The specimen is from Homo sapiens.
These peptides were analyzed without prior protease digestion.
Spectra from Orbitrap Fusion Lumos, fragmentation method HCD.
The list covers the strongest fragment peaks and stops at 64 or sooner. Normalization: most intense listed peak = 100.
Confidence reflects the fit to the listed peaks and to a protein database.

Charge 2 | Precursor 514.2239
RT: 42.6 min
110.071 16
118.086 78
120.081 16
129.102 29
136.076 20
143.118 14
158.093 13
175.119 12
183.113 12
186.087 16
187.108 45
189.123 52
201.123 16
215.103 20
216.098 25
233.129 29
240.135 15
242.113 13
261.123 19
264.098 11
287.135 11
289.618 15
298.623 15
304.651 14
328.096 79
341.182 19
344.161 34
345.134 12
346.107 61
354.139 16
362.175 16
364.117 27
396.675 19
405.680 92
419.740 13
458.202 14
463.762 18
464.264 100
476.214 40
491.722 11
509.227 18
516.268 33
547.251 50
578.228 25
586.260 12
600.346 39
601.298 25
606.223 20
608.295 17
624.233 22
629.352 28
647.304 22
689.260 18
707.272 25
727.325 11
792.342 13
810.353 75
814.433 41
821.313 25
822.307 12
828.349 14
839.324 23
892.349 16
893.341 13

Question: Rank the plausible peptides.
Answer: ESM[Oxidation]PYTNAV - 0.99

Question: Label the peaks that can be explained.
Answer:
118.086 y1
189.123 y2
364.117 b3
624.233 b5
839.324 b7
647.304 y6-17
346.107 b3-18
606.223 b5-18
707.272 b6-18
821.313 b7-18
892.349 b8-18
893.341 b8-17
287.135 TNA internal
476.214 PYTN internal
547.251 PYTNA internal
136.076 immonium Y

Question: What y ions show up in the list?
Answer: y1 and y2.

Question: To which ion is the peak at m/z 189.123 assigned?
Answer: The signal at m/z 189.123 corresponds to y2, namely the last 2 residues (AV), charge 1+.

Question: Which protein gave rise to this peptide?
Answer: Cytochrome P450 2J2 (CYP2J2, P51589), residues 357 to 365.

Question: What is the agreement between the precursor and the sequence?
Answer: The mass error is +0.4 ppm, as the calculated m/z is 514.2237.